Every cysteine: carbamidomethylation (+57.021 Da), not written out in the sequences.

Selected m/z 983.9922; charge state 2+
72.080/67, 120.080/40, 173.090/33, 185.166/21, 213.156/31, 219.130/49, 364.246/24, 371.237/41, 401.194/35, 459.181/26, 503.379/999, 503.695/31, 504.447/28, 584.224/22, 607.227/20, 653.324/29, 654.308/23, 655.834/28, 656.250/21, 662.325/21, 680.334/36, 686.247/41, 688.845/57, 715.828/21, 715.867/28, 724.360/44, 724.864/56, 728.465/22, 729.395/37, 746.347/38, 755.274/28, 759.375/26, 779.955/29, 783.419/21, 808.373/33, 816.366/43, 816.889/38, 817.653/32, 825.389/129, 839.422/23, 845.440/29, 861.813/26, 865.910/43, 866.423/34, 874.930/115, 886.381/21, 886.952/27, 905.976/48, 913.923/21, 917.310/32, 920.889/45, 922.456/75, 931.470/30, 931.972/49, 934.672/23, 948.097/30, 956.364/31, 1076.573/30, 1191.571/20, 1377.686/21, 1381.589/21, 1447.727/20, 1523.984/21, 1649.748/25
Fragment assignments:
219.130,y2
662.325,y7
371.237,b3
729.395,b7
1076.573,b10
653.324,b12++
688.845,b13++
1447.727,b14
724.360,b14++
1649.748,b16
825.389,b16++
874.930,b17++
931.470,b18++
680.334,b13-NH3++
759.375,b15-NH3++
816.889,b16-NH3++
865.910,b17-H2O++
866.423,b17-NH3++
922.456,b18-H2O++
72.080,imm V
120.080,imm F
724.864,b14++ iso1
931.972,b18++ iso1
Matches:
  RITAEGTSFLDNAASDVLS | high
Mods: none | Molecular formula: C83H135N23O32 | Bond coverage: 9 of 18 | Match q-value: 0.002 | Precursor neutral mass: 1965.970 Da

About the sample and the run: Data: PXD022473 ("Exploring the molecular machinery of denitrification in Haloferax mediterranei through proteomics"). Sample source (organism): Haloferax mediterranei ATCC 33500. Conditions of this sample: strain: R-4 (ATCC 33500); material: membrane fraction (detergent micelles); genotype: wild type; treatment: anaerobic with 50 mM nitrate (denitrifying); time: 6 days anaerobic incubation; medium: 20% salt water with 0.5% yeast extract; extract: Triton X-100 solubilised membrane proteins; method: reversed-phase peptide LC, positive ESI QTOF, Auto MS/MS. The digesting enzyme was trypsin. Fragmentation used: CID.